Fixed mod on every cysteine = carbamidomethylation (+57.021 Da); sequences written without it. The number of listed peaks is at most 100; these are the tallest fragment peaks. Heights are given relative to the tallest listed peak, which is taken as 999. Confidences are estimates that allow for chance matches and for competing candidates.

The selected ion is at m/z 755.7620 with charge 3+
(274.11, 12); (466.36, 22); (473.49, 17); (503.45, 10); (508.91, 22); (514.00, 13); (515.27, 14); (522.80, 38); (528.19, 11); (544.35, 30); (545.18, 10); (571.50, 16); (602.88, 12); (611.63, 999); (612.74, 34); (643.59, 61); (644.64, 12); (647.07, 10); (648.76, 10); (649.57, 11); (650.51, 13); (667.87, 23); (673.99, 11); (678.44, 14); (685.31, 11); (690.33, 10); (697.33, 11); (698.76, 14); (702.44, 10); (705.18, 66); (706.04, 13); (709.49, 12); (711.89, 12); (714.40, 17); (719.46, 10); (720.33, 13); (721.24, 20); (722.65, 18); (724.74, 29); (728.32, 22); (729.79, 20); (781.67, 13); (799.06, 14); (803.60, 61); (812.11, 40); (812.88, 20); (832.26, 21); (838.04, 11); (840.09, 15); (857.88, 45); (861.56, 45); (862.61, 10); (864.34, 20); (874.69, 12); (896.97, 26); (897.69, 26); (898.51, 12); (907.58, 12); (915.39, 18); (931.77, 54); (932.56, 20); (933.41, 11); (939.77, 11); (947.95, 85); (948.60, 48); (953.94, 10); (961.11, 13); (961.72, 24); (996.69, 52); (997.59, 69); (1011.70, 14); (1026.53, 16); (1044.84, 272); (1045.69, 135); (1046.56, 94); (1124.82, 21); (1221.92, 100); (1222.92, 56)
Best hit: ERNFLGDVIPPGITIVAQAVR, probability 0.99
Precursor error: +0.0 ppm; Matched intensity: 58%; Bond coverage: 6 of 20; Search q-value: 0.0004; Protein match: Vitellogenin-1 (VTG1, P87498); Protein's organism: Gallus gallus; Measured neutral mass: 2264.264 Da
Interpreted peaks: 544.35 [y5+]; 857.88 [y8+ +TIV]; 1221.92 [y12+]; 611.63 [y12++]; 931.77 [b8+]; 466.36 [b8++]; 1044.84 [b9+ +I]; 705.18 [b13++]; 812.11 [b15++ +TI]; 996.69 [b19++]; 545.18 [y5+ M+1]; 1045.69 [b9+ M+1]; 1222.92 [y12+ M+1]

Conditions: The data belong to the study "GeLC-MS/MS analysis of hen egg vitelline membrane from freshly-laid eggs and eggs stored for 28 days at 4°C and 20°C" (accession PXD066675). organism=Gallus gallus. Experimental condition: strain: Lohmann Tradition laying hens; material: egg vitelline membrane; time: 0 days (freshly laid); treatment: none (freshly laid). Protease: trypsin. Spectra were acquired on LTQ Orbitrap Velos. Fragments were measured at unit resolution, so match them within 0.5 m/z.